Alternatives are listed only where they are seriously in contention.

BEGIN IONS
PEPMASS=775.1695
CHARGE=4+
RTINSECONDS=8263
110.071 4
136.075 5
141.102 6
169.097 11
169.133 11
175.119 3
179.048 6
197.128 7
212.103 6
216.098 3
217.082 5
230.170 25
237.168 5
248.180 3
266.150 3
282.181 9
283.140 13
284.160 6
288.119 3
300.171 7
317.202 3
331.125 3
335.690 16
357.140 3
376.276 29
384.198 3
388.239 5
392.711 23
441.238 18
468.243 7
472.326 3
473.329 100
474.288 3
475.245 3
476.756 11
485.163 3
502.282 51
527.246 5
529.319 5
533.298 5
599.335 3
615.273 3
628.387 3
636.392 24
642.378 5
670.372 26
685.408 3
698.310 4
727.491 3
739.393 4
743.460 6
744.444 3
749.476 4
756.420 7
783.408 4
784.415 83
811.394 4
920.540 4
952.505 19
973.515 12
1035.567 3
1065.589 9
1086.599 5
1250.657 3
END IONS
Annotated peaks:
* 376.28 = y1 +K(+229.16)
* 473.33 = y2 +P
* 237.17 = y2^2
* 636.39 = y3 +Y
* 749.48 = y4 +L
* 920.54 = y6 +GN
* 1035.57 = y7 +D
* 1250.66 = y9 +SQ
* 317.20 = b1 +(+229.16)-S
* 388.24 = b2 +A
* 502.28 = b3 +N
* 599.34 = b4 +P
* 670.37 = b5 +A
* 784.42 = b6 +N
* 952.51 = b8 +PA
* 1065.59 = b9 +I
* 474.29 = a3
* 642.38 = a5
* 756.42 = a6
* 141.10 = int. PA-28
* 169.10 = int. PA
* 169.13 = int. VP-28
* 197.13 = int. VP
* 212.10 = int. NP
* 216.10 = int. SQ
* 217.08 = int. SE
* 266.15 = int. SVP-18
* 282.18 = int. PAI
* 283.14 = int. ANP
* 284.16 = int. SVP
* 288.12 = int. SEA
* 331.13 = int. SQD
* 527.25 = int. PVSQD
* 136.08 = Y immonium
* 230.17 = whole tag
Top hit: (+229.16)-SANPANPAILSEASVPVSQDGNLYPK(+229.16)
Probability: 99%
Other candidates: none
Elemental formula: C131[13C]8H223N33[15N]2O44; Matched intensity: 74%; Bonds covered: 15 of 25; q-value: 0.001; Protein match: Syndecan binding protein (SDCBP, A0A8D1PT18); Protein positions: 86-111; Order not shown by the fragments: P7-A8, L10-V17, S18-Q19, G21-N22

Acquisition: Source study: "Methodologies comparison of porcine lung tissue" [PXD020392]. The specimen is from Sus scrofa domesticus. The study compares lung proteomes of control pigs and pigs that breathed hydrogen sulfide, using this as a test case for MS2, SPS-MS3 and real-time-search MS3 acquisition of TMT-labelled peptides. All conditions are pooled in one TMT 11-plex, so each run holds a mix of control and H2S samples and differs only in acquisition method. Sample details: material: lung tissue; tmt mix: control and hydrogen sulfide inhalation lung samples; fraction: fraction 4. Proteins were digested with trypsin. Spectra from Orbitrap Fusion Lumos, fragmentation method HCD.